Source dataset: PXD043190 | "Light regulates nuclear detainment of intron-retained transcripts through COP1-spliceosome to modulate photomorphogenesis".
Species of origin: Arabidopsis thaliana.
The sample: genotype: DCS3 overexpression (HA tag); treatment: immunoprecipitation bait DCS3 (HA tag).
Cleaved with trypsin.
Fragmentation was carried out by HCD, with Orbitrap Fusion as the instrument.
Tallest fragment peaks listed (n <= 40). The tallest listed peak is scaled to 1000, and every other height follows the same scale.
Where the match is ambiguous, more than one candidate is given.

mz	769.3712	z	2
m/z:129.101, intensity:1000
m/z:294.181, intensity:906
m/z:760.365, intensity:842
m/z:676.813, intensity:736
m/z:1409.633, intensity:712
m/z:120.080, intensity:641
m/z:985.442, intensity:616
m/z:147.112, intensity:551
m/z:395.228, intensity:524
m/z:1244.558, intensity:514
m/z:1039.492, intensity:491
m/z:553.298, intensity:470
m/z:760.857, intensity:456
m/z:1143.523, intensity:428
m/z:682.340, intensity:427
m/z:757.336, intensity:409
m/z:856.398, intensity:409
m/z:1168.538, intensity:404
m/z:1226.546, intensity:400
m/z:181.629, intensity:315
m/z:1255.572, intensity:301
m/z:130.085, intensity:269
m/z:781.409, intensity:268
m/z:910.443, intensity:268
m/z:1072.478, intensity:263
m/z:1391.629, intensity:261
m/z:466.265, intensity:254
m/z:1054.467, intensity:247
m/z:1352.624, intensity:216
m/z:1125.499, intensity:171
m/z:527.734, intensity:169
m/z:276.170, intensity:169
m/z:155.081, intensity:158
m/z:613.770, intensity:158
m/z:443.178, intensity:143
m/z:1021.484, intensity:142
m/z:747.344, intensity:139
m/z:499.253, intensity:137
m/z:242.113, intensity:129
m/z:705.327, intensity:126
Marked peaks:
147.11 y1
294.18 y2
395.23 y3
466.27 y4
553.30 y5
682.34 y6
781.41 y7
910.44 y8
1039.49 y9
1168.54 y10
1255.57 y11
1352.62 y12
676.81 y12^2
1409.63 y13
705.33 y13^2
499.25 b5
757.34 b7
856.40 b8
985.44 b9
1072.48 b10
1143.52 b11
1244.56 b12
1391.63 b13
129.10 y1-H2O
130.09 y1-NH3
276.17 y2-H2O
1021.48 y9-H2O
1054.47 b10-H2O
527.73 b10-H2O^2
1125.50 b11-H2O
1226.55 b12-H2O
613.77 b12-H2O^2
760.37 precursor-H2O^2
760.86 precursor-NH3^2
155.08 int(GP)
242.11 int(GPS)
443.18 int(PSEE)
120.08 Imm-F
Putative peptide: KGPSEEEVESATFK
Estimated confidence: almost certain
Close rivals: nothing close
PTMs: none
Chemical formula: C66H104N16O26
Explained intensity: 97%
Cleavages seen: 13 of 13
Precursor neutral mass: 1536.728 Da